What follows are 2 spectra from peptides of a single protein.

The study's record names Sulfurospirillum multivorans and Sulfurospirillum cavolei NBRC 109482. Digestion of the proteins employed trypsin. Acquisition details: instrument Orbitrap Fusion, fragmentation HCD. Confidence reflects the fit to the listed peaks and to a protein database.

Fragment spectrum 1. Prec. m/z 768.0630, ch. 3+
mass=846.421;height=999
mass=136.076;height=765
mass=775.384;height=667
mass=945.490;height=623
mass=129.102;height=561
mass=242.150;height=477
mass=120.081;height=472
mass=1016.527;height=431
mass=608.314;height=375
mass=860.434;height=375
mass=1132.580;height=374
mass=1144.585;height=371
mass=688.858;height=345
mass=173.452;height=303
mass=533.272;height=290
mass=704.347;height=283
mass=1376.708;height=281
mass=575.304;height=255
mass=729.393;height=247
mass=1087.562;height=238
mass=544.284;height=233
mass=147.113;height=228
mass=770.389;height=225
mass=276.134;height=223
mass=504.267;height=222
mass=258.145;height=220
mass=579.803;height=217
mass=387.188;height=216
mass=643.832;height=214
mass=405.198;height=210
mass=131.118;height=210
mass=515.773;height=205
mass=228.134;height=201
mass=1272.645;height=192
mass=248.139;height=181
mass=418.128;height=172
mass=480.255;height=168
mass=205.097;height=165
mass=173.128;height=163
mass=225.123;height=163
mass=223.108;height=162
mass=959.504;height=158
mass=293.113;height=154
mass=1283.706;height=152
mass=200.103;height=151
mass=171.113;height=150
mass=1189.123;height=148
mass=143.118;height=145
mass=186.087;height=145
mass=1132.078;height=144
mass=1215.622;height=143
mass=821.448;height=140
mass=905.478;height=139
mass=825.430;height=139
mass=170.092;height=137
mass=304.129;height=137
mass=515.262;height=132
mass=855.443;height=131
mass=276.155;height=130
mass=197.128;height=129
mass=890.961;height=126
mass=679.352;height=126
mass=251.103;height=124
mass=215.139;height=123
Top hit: FGVSAAPVMVAGAGAAVAAEAVEEK
Match confidence: confident
Labelled peaks: 147.113 [y1] | 276.155 [y2] | 405.198 [y3] | 504.267 [y4] | 575.304 [y5] | 704.347 [y6] | 775.384 [y7] | 846.421 [y8] | 945.490 [y9] | 1016.527 [y10] | 544.284 [y11(2+)] | 1144.585 [y12] | 608.314 [y13(2+)] | 1272.645 [y14] | 205.097 [b2] | 533.272 [b6] | 729.393 [b8] | 860.434 [b9] | 959.504 [b10] | 1087.562 [b12] | 1215.622 [b14] | 129.102 [y1-H2O] | 258.145 [y2-H2O] | 387.188 [y3-H2O] | 515.262 [b6-H2O] | 143.118 [int VA-CO] | 171.113 [int VA] | 186.087 [int GAG] | 197.128 [int PV] | 200.103 [int AGA] | 228.134 [int VAG] | 242.150 [int AAV] | 120.081 [imm(F)]

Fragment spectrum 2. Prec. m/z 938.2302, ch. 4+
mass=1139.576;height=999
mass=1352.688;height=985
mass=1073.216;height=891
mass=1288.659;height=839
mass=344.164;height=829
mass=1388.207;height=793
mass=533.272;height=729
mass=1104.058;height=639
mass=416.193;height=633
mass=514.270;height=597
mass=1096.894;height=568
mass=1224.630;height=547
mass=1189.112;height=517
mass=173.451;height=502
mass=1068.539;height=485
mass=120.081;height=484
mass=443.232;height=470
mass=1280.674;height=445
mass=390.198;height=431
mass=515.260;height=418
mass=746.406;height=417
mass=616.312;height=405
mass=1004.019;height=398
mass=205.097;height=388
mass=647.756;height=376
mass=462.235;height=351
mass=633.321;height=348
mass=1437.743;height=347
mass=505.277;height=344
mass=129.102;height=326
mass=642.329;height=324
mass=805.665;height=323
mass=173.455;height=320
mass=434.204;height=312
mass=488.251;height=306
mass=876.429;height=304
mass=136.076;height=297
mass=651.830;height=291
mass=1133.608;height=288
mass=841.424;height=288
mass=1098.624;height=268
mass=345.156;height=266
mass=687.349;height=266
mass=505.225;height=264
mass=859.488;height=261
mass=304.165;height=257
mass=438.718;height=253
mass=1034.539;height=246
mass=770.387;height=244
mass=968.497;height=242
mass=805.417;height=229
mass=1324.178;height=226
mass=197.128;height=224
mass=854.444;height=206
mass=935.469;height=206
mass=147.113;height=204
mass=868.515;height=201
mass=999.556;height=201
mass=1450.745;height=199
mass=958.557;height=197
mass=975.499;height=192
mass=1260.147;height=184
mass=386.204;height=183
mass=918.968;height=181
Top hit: FGVSAAPVM[Oxidation]VAGAGAAVAAEAVEEKTEFDVILKDGGEK
Match confidence: confident
Labelled peaks: 147.113 [y1] | 390.198 [y4] | 505.225 [y5] | 633.321 [y6] | 746.406 [y7] | 859.488 [y8] | 958.557 [y9] | 1450.745 [y13] | 854.444 [y15(2+)] | 918.968 [y16(2+)] | 968.497 [y17(2+)] | 1004.019 [y18(2+)] | 1068.539 [y19(2+)] | 1104.058 [y20(2+)] | 1139.576 [y21(2+)] | 1189.112 [y22(2+)] | 1224.630 [y23(2+)] | 1260.147 [y24(2+)] | 1288.659 [y25(2+)] | 1324.178 [y26(2+)] | 1352.688 [y27(2+)] | 1388.207 [y28(2+)] | 1437.743 [y29(2+)] | 1073.216 [y32(3+)] | 1096.894 [y33(3+)] | 205.097 [b2] | 304.165 [b3] | 462.235 [b5] | 533.272 [b6] | 876.429 [b9] | 975.499 [b10] | 129.102 [y1-H2O] | 515.260 [b6-H2O] | 505.277 [a6] | 197.128 [int PV] | 344.164 [int PVM[Oxidation]] | 443.232 [int PVM[Oxidation]V] | 514.270 [int PVM[Oxidation]VA] | 120.081 [imm(F)]

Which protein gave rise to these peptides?
Large ribosomal subunit protein bL12 (rplL, A0AA86DYU0, Sulfurospirillum multivorans).

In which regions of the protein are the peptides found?
FGVSAAPVMVAGAGAAVAAEAVEEK (31-55), FGVSAAPVMVAGAGAAVAAEAVEEKTEFDVILKDGGEK (31-68).

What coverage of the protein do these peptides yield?
Out of 124 residues, 38; that is 31%.